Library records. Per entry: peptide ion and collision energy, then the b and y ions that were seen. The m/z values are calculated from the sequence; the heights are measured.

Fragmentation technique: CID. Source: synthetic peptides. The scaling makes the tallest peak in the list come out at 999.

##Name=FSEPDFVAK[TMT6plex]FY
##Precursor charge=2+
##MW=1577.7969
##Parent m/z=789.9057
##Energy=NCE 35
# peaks
235.108=10 = b2
329.150=80 = y2
364.150=40 = b3
502.294=20 = y6 2+
559.808=30 = y7 2+
576.230=90 = b5
608.334=529 = y8 2+
625.835=470 = b9 2+
672.855=90 = y9 2+
686.407=440 = y3
699.369=999 = b10 2+
716.372=20 = y10 2+
723.298=70 = b6
757.445=779 = y4
822.367=180 = b7
856.513=290 = y5
893.404=80 = b8
1003.581=120 = y6
1118.608=30 = y7
1215.661=310 = y8
1250.662=90 = b9
$$$$

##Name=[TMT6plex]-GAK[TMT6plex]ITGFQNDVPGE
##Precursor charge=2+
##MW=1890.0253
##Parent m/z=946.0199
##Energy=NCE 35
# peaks
302.135=20 = y3
401.203=10 = y4
631.387=20 = b8 2+
688.409=30 = b9 2+
715.487=10 = b3
745.922=679 = b10 2+
795.456=999 = b11 2+
828.571=20 = b4
843.983=40 = b12 2+
872.493=40 = b13 2+
929.618=20 = b5
1133.708=10 = b7
1261.767=10 = b8
1490.837=30 = b10
1589.905=80 = b11
$$$$

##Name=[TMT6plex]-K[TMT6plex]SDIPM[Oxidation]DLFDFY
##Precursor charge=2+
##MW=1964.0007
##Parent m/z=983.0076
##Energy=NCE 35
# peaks
573.833=40 = b6 2+
587.428=50 = b1
631.347=589 = b7 2+
674.460=30 = b2
687.889=170 = b8 2+
704.329=30 = y5
761.423=220 = b9 2+
789.487=769 = b3
819.356=999 = y6
892.471=400 = b11 2+
902.571=519 = b4
999.624=90 = b5
1063.444=230 = y8
1146.659=20 = b6
1176.528=190 = y9
1261.686=90 = b7
1374.770=30 = b8
$$$$

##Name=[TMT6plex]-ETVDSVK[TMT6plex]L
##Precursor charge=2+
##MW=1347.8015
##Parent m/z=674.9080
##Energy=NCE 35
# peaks
359.213=579 = b1
460.260=529 = b2
489.360=749 = y2
559.329=430 = b3
588.428=190 = y3
609.361=999 = b7 2+
674.356=100 = b4
675.460=430 = y4
761.388=260 = b5
790.487=569 = y5
860.456=330 = b6
889.556=300 = y6
990.603=639 = y7
$$$$

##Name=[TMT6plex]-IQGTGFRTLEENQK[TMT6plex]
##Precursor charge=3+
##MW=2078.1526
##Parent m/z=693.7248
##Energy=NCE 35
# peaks
343.254=232 = b1
376.276=242 = y1
471.313=172 = b2
495.277=202 = y6 2+
504.334=222 = y2
528.334=182 = b3
545.814=81 = b8 2+
602.356=121 = b9 2+
618.377=434 = y3
623.851=30 = y8 2+
629.382=121 = b4
666.877=585 = b10 2+
686.403=50 = b5
697.385=10 = y9 2+
725.896=50 = y10 2+
731.399=504 = b11 2+
747.420=424 = y4
776.420=61 = y11 2+
788.420=192 = b12 2+
804.931=515 = y12 2+
833.472=131 = b6
852.449=252 = b13 2+
868.960=999 = y13 2+
876.462=172 = y5
989.547=111 = y6
1090.594=141 = y7
1332.747=20 = b10
1461.790=20 = b11
$$$$

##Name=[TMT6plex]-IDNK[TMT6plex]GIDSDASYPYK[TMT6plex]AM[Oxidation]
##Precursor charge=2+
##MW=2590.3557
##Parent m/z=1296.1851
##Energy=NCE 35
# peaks
458.281=120 = b2
588.302=10 = y8 2+
594.348=20 = y3
651.377=10 = b8 2+
689.332=30 = y10 2+
708.890=20 = b9 2+
757.412=70 = y4
787.925=10 = b11 2+
803.387=10 = y12 2+
854.464=200 = y5
869.457=30 = b12 2+
929.582=110 = b4
986.604=60 = b5
999.515=10 = b14 2+
1010.527=60 = y14 2+
1017.528=90 = y6
1067.548=280 = y15 2+
1099.688=110 = b6
1104.560=70 = y7
1125.062=40 = y16 2+
1175.597=390 = y8
1178.144=639 = b15 2+
1213.662=779 = b16 2+
1214.714=999 = b7
1301.747=10 = b8
1377.656=290 = y10
1416.773=649 = b9
1487.811=60 = b10
1492.683=40 = y11
1574.843=70 = b11
1662.788=50 = y13
1737.906=210 = b12
1834.959=10 = b13
1998.022=20 = b14
$$$$